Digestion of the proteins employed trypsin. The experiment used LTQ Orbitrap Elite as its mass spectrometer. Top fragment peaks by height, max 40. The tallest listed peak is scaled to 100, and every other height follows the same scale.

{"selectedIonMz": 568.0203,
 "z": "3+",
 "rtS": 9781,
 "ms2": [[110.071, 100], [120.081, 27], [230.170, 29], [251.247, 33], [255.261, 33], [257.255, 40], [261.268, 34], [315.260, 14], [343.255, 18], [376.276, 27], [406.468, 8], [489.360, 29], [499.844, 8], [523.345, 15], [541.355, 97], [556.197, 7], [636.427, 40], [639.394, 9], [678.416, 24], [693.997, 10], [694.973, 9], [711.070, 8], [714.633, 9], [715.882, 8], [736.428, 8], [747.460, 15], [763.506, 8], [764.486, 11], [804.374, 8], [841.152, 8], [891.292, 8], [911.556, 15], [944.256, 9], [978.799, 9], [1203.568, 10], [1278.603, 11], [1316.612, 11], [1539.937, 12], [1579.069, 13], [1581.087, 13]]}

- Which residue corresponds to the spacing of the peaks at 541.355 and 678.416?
  Delta = 137.061; match: histidine (H) (residue mass 137.059).

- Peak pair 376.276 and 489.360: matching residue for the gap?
  Between the peaks lies a gap of 113.084, matching leucine or isoleucine (L/I), for which the residue mass is 113.084.

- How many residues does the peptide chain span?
  Residue count: 10.

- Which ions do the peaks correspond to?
  376.276 is y1, 489.360 is y2, 636.427 is y3, 764.486 is y4, 911.556 is y5, 343.255 is b1, 541.355 is b3, 678.416 is b4, 747.460 is y4-NH3, 523.345 is b3-H2O, 315.260 is a1, 110.071 is imm. H, 120.081 is imm. F, 230.170 is whole tag

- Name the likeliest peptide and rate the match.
  [TMT6plex]-IPTHLFQFIK[TMT6plex]
How sure: 0.95
Lower-ranked matches: none

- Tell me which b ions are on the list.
  b1, b3 and b4.

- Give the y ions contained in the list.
  y1, y2, y3, y4 and y5.